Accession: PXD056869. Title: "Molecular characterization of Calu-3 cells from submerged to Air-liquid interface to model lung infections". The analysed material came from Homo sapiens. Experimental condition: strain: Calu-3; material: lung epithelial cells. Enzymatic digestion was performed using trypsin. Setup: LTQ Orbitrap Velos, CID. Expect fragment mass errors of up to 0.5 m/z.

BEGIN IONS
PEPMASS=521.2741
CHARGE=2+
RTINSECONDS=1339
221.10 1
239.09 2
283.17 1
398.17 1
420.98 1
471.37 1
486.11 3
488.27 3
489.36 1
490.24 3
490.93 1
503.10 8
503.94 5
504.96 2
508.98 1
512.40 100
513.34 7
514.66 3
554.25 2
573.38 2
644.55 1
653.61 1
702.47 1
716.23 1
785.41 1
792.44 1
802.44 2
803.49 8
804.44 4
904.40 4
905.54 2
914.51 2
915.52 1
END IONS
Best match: HTTVDELAR
ID confidence: 0.98
PTMs: none
Calculated monoisotopic mass: 1040.5251 Da
Precursor error: +8.2 ppm
Explained intensity: 70%
Bonds covered: 3 of 8
Organism: Homo sapiens
Precursor neutral mass: 1040.534 Da
Specificity: one end was not made by the enzyme
Stretches of unproven order: T3-D5, E6-R9
Fragment assignments: y4 = 488.27; y7 = 803.49; y8 = 904.40; b5 = 554.25; precursor-H2O++ = 512.40; y4 13C = 489.36; y7 13C = 804.44; y8 13C = 905.54